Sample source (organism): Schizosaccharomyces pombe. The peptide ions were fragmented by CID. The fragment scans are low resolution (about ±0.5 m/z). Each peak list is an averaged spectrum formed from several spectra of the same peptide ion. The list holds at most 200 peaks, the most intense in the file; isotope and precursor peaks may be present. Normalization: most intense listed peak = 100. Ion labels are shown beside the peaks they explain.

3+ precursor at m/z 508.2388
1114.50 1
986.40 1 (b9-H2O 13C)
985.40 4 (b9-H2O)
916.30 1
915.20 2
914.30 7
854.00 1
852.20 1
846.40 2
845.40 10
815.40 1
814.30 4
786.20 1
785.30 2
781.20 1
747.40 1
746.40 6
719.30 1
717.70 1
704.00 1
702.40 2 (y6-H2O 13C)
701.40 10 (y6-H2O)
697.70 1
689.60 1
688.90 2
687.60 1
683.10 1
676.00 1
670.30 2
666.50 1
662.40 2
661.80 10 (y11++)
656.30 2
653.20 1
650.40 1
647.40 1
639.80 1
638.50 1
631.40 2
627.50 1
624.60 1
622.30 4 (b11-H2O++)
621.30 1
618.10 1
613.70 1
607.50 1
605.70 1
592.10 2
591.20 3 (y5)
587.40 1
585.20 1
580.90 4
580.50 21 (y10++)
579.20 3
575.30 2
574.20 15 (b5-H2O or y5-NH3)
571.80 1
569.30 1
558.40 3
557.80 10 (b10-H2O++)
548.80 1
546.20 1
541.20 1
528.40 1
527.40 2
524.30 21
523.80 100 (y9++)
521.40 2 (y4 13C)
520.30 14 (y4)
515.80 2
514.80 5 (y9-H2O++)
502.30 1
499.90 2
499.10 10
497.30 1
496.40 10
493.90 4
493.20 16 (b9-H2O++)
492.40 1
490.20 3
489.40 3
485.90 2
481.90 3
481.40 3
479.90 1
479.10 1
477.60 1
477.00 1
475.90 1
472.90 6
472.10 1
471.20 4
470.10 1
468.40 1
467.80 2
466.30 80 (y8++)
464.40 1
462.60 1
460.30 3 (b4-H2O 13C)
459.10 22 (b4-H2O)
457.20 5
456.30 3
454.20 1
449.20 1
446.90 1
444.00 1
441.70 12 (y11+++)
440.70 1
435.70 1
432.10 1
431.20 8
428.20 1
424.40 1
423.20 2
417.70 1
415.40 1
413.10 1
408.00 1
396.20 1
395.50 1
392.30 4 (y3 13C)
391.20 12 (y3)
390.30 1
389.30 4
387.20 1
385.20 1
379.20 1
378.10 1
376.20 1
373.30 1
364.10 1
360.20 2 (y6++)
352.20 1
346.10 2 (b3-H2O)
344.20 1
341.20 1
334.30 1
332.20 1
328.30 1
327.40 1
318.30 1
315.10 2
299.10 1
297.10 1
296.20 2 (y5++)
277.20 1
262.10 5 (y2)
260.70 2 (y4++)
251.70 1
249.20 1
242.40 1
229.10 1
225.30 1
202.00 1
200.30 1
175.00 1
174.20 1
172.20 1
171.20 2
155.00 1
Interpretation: EAYIDPDKAEESR (prob. 99%)
Mods: none | Chemical formula: C64H99N17O26 | Calculated monoisotopic mass: 1521.6947 Da | Explained intensity: 61% | Protein's organism: Schizosaccharomyces pombe